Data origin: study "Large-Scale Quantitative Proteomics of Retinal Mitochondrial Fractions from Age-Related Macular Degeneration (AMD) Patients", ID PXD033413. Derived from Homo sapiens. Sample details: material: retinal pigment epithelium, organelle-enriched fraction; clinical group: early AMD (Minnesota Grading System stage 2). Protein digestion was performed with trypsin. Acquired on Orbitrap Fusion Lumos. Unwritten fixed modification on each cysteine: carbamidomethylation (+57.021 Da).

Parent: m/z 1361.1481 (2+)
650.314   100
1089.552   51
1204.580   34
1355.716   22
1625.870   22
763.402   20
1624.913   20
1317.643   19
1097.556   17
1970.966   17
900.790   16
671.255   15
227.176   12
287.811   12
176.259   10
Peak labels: 650.31: y5 | 763.40: y6 | 1089.55: y9 | 1204.58: y10 | 1317.64: y11 | 227.18: b2
Assignment: IIESYEGNSYTFIDPTQLPYNEK (prob. 90%)
Theoretical neutral mass: 2720.2857 Da | Mass error: -1.5 ppm | Intensity explained: 61% | Bond coverage: 6 of 22 | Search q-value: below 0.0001 | Organism: Homo sapiens